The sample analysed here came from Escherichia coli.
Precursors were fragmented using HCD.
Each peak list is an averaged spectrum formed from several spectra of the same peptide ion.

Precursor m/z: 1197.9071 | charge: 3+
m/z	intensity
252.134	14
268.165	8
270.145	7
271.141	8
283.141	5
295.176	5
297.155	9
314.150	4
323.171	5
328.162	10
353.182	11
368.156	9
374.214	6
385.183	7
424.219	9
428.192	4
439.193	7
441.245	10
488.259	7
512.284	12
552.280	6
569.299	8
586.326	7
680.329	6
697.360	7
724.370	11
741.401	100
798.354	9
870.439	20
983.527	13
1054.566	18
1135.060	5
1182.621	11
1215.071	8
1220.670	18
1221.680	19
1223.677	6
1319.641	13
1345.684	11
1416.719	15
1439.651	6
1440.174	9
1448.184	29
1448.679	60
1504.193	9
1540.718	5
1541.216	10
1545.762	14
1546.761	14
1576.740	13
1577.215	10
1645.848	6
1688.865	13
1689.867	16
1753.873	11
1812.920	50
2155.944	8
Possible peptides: {"AQLQAGQPC(+57.02)PLC(+57.02)GSSSHPAVEAYQALEPGVNQAR": 0.90}
Modified residues: carbamidomethylation on C9 and carbamidomethylation on C12; Theoretical neutral mass: 3590.6994 Da; Bond coverage: 16 of 33; Order taken from the database: A1-Q4, P8-C9, P10-H17, P18-V20, P28-V30, Q32-R34
Fragment ions: y(3)+ = 374.21, y(4)+ = 488.26, y(7)+ = 741.40, y(8)+ = 870.44, y(9)+ = 983.53, y(10)+ = 1054.57, y(11)+ = 1182.62, y(12)+ = 1345.68, y(13)+ = 1416.72, y(14)+ = 1545.76, y(17)+ = 1812.92, y(25)++ = 1319.64, y(27)++ = 1448.18, y(29)++ = 1540.72, b(4)+ = 441.25, b(5)+ = 512.28, b(6)+ = 569.30, b(7)+ = 697.36, y(7)-NH3+ = 724.37, y(27)-NH3++ = 1439.65, b(3)-H2O+ = 295.18, b(4)-NH3+ = 424.22, b(6)-NH3+ = 552.28, b(7)-NH3+ = 680.33, PAV internal = 268.17, GVN internal = 271.14, GQP internal = 283.14, NQA internal = 314.15, QAGQ internal = 385.18, PLC(+57.02)G internal = 428.19, y(27)-NH3++ iso1 = 1440.17, y(27)++ iso1 = 1448.68, y(29)++ iso1 = 1541.22, y(14)+ iso1 = 1546.76